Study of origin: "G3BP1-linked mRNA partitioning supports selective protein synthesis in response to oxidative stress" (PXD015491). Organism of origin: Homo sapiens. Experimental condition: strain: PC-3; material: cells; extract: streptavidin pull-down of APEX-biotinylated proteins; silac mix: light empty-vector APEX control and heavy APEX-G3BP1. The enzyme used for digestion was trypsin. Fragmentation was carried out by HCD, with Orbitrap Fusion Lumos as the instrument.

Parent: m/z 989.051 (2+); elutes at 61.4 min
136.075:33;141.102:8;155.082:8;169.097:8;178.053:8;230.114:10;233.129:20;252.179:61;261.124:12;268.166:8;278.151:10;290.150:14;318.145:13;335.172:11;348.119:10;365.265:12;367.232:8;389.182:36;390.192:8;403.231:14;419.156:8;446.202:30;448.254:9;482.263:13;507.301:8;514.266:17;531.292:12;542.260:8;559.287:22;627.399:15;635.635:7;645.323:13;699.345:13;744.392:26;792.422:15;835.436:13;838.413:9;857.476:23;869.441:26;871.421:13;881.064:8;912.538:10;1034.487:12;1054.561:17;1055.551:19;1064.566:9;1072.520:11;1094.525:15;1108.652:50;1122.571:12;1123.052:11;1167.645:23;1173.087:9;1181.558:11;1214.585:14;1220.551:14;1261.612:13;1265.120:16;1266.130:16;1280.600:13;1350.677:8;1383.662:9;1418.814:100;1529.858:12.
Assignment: IGPYQPNVPVGIDYVIPK[Label:13C(6)15N(2)]
Est. probability: 0.90
Modified residues: a heavy SILAC label on K18
Intensity explained: 45%
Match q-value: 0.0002
Neutral mass: 1976.087 Da
Stretches of unproven order: I1-P3, Y4-Q5, P6-V8, P9-V10, G11-D13, Y14-V15, P17-K18
Interpreted peaks: 252.179: y_2, 365.265: y_3, 627.399: y_5, 912.538: y_8, 1108.652: y_10, 1418.814: y_13, 268.166: b_3, 559.287: b_5, 1529.858: y_14-17, 542.260: b_5-17, 531.292: a_5, 318.145: int(GPY), 367.232: int(PVGI), 389.182: int(PYQ), 446.202: int(GPYQ), 482.263: int(PVGID), 645.323: int(PVGIDY), 699.345: int(PYQPNV), 136.075: imm. Y